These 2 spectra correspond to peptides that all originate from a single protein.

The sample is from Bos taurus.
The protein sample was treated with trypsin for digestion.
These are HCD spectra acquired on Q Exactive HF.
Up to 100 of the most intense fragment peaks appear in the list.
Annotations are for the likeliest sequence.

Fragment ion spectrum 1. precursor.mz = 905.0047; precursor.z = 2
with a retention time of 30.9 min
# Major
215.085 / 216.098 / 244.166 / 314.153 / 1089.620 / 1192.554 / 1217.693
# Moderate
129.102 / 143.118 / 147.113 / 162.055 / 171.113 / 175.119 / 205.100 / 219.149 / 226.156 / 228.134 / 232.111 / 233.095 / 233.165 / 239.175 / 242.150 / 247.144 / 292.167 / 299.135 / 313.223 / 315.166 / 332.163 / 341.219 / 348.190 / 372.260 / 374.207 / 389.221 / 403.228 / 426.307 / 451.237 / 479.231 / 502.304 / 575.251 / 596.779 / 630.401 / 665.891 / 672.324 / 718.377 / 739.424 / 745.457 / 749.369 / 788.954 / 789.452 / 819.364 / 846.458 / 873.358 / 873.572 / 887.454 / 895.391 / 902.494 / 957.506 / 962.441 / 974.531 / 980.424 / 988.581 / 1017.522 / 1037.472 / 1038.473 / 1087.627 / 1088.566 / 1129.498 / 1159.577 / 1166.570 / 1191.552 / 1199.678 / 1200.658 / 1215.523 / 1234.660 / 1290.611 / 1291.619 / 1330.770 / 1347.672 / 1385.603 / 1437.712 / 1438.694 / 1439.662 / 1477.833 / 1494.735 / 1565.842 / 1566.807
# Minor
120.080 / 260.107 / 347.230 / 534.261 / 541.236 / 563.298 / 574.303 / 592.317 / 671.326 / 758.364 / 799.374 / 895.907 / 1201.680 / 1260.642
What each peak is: 147.113 is y1, 244.166 is y2, 372.260 is y3, 745.457 is y6, 988.581 is y8, 1089.620 is y9, 1217.693 is y10, 1330.770 is y11, 665.891 is y11²⁺, 1477.833 is y12, 739.424 is y12²⁺, 788.954 is y13²⁺, 233.095 is b2, 332.163 is b3, 479.231 is b4, 592.317 is b5, 1565.842 is b13, 129.102 is y1-H2O, 226.156 is y2-H2O, 1199.678 is y10-H2O, 1200.658 is y10-NH3, 215.085 is b2-H2O, 314.153 is b3-H2O, 574.303 is b5-H2O, 205.100 is a2, 451.237 is a4, 348.190 is internal TVF, 374.207 is internal PLY, 389.221 is internal FIQ, 502.304 is internal KPLY, 120.080 is Imm-F
Interpretation: MTVFIQTDKPLYKPK
Conf.: almost certain, 99%
Likely co-fragmented peptide: SQVFSTAADGQTQVEIK (2+, m/z 904.95): 216.098 is b2, 315.166 is b3, 902.494 is y8, 1017.522 is y9, 1260.642 is y12, 1347.672 is y13, 1494.735 is y14

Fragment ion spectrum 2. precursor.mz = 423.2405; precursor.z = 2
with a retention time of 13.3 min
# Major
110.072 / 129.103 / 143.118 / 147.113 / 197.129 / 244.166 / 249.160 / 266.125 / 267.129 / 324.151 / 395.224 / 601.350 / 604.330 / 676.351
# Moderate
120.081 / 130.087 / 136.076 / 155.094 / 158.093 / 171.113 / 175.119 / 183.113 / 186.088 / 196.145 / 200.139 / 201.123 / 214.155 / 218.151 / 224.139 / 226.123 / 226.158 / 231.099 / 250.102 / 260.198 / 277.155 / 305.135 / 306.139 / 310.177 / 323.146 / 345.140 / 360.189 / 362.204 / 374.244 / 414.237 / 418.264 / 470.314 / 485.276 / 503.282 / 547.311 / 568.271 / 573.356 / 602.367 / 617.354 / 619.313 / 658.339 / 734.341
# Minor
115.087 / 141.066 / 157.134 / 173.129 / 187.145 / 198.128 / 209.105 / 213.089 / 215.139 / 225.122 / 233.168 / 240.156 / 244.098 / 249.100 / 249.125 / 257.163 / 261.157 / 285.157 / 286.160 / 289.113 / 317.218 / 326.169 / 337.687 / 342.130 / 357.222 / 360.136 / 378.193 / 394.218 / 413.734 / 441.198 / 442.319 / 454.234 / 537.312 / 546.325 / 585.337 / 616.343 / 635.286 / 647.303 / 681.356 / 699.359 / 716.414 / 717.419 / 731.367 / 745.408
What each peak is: 147.113 is y1, 260.198 is y2, 374.244 is y3, 503.282 is y4, 604.330 is y5, 717.419 is y6, 699.359 is b6, 129.103 is y1-H2O, 130.087 is y1-NH3, 485.276 is y4-H2O, 224.139 is b2-H2O, 225.122 is b2-NH3, 326.169 is b3-NH3, 454.234 is b4-H2O, 568.271 is b5-H2O, 681.356 is b6-H2O, 214.155 is a2, 414.237 is p-H2O²⁺
Interpretation: QLTENLK
Conf.: almost certain, 99%

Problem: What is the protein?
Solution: CD109 antigen (CD109, A0A3Q1M6A2).

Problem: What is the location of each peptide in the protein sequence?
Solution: MTVFIQTDKPLYKPK (129-143), QLTENLK (944-950).

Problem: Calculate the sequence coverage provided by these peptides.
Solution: Of the 1445 residues in the protein, the peptides cover 22, or 2%.